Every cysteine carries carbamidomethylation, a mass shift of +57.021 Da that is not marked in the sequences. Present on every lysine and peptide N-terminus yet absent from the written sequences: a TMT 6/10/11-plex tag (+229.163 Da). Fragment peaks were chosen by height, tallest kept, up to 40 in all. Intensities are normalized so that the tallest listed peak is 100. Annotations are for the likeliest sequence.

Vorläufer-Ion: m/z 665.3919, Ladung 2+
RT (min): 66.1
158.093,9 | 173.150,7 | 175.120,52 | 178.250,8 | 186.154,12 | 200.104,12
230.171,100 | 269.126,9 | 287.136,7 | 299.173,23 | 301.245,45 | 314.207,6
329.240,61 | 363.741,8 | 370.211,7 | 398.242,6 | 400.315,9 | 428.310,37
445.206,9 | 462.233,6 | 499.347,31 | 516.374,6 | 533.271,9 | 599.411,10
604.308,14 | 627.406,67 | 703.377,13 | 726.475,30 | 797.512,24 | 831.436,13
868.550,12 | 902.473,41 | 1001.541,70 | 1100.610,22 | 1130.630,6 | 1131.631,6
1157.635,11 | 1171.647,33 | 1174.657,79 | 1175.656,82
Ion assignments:
230.171  whole tag
1001.541  y10
627.406  b4
329.240  b1
175.120  y1
301.245  a1
902.473  y9
428.310  b2
499.347  b3
726.475  b5
797.512  b6
299.173  internal VAQ
604.308  y6
831.436  y8
703.377  y7
200.104  internal AQ
868.550  b7
599.411  a4
158.093  y1-NH3
445.206  y4-NH3
400.315  a2
533.271  y5
287.136  y2-NH3
370.211  internal AQVA
398.242  internal VAQV
462.233  y4
Interpretation: VVAQVAAGTER
Probability: 99%
Modified residues: only the fixed ones | Calculated monoisotopic mass: 1328.7615 Da | Precursor error: +5.8 ppm | Explained intensity: 71% | Bonds covered: 8 of 10 | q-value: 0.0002 | Protein: CO dehydrogenase/acetyl-CoA synthase delta subunit, TIM barrel (Dhaf_2796, B8FXA1) | Protein positions: 143-153 | Species: Desulfitobacterium hafniense | Precursor neutral mass: 1328.769 Da | Order not fixed by the main ion series: G8-E10

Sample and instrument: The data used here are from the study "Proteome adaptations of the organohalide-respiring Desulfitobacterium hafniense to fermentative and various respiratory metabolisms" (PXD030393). This one is from Desulfitobacterium hafniense DCB-2. Recorded for this sample: strain: DCB-2; material: cells; extract: OFF-Gel peptide fraction; fraction: 07. Digestion of the proteins employed trypsin. The peptide ions were fragmented by HCD; the mass spectrometer was Orbitrap Fusion Lumos.